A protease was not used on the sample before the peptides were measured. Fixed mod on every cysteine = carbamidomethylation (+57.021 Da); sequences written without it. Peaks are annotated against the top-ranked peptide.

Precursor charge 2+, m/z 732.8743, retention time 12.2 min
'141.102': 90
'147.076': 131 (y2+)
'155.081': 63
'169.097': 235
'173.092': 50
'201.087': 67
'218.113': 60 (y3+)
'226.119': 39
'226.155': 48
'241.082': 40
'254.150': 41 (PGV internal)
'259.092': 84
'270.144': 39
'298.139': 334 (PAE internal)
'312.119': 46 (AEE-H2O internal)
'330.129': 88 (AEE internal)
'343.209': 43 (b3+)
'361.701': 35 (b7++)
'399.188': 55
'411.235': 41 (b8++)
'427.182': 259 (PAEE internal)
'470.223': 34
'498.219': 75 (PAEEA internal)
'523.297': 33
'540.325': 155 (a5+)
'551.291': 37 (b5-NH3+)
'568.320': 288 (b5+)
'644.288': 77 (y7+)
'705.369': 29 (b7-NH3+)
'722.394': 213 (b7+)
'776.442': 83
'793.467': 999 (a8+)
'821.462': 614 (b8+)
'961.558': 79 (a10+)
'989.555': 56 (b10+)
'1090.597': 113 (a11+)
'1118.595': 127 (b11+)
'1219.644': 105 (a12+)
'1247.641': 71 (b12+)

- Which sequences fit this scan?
  RVSPQPGVPAEEAGA [near certain]

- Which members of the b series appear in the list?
  b3, b5, b7, b8, b10, b11 and b12.

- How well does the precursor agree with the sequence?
  The m/z should be 732.8757 in theory, so the error is -1.9 ppm.

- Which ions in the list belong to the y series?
  y2, y3 and y7.

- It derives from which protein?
  Ribulose bisphosphate carboxylase large chain (rbcL, P04991, Medicago sativa), residues 41 to 55 (not unique: other genes encoding it, 8).